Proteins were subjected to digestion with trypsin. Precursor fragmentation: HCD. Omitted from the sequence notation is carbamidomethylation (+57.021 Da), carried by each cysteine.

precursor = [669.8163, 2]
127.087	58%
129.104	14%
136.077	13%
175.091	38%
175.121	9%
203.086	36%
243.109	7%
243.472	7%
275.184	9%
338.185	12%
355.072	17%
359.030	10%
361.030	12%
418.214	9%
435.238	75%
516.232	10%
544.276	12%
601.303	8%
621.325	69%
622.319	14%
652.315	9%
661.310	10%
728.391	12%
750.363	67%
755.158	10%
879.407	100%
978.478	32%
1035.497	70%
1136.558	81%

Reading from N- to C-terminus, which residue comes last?
Arginine, R.

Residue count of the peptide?
Residues: 11.

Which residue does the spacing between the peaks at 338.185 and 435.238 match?
The match is proline (P): gap 97.053, residue mass 97.053.

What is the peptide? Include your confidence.
#1 AMTGVEQ[Deamidated]WPYR, 0.99

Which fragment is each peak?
{"y1": 175.12, "y2": 338.19, "y3": 435.24, "y4": 621.33, "y5": 750.36, "y6": 879.41, "y7": 978.48, "y8": 1035.50, "y9": 1136.56, "b2": 203.09, "y3-NH3": 418.21, "a2": 175.09, "p-NH3²⁺": 661.31, "imm. Y": 136.08}

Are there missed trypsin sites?
Missed sites: 0.

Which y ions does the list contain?
y1, y2, y3, y4, y5, y6, y7, y8 and y9.

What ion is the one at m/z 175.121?
The peak at m/z 175.121 is y1: the last residue (R), charge 1+.

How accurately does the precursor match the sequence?
From the calculated m/z, 669.8110, an error of +7.9 ppm follows.